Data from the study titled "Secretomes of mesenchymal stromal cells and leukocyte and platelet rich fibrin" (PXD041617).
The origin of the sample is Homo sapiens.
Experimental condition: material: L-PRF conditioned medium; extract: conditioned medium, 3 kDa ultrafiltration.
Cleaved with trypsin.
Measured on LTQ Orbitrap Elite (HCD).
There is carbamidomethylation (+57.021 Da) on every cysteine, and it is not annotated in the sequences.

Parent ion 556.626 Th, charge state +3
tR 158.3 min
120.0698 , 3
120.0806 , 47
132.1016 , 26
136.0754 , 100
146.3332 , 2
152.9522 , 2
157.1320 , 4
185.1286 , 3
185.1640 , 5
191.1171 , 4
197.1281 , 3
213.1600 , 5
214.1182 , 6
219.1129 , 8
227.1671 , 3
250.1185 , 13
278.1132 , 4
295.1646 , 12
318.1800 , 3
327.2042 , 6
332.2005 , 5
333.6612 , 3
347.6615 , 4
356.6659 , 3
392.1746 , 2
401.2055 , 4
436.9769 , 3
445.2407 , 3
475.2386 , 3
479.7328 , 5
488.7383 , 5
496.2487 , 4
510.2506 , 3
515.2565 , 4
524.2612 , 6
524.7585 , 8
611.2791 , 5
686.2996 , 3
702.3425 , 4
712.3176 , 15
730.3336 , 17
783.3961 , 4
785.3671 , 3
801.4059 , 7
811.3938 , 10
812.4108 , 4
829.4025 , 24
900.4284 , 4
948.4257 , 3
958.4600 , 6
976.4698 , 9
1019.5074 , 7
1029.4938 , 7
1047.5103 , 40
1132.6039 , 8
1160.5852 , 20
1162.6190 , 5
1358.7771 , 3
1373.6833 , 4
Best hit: ELDRDTVFALVNYI, probability 99%
Modified residues: none | Chemical formula: C76H118N18O24 | Monoisotopic mass: 1666.8566 Da | Backbone bonds with an ion: 7 of 13 | From protein: Alpha-1-antitrypsin (SERPINA1, P01009) | Location: 199-212 | Organism: Homo sapiens | Peptide ends: one end was not made by the enzyme
Peak assignments: 136.0754 -> imm(Y) | 120.0806 -> imm(F) | 1047.5103 -> b9 | 132.1016 -> y1 | 829.4025 -> b7 | 1160.5852 -> b10 | 730.3336 -> b6 | 712.3176 -> b6-H2O | 250.1185 -> internal NY-CO | 295.1646 -> y2 | 811.3938 -> b7-H2O | 976.4698 -> b8 | 219.1129 -> internal FA | 1029.4938 -> b9-H2O | 1019.5074 -> a9 | 801.4059 -> a7 | 958.4600 -> b8-H2O | 214.1182 -> internal VN | 524.2612 -> b9²⁺ | 327.2042 -> internal LVN | 213.1600 -> internal LV | 488.7383 -> b8²⁺ | 479.7328 -> b8-H2O²⁺ | 185.1640 -> internal LV-CO | 611.2791 -> b5-H2O | 278.1132 -> internal NY | 191.1171 -> internal FA-CO | 702.3425 -> a6 | 496.2487 -> b4-H2O | 515.2565 -> b9-H2O²⁺ | 157.1320 -> internal AL-CO | 356.6659 -> b6-H2O²⁺ | 185.1286 -> internal AL | 318.1800 -> internal VFA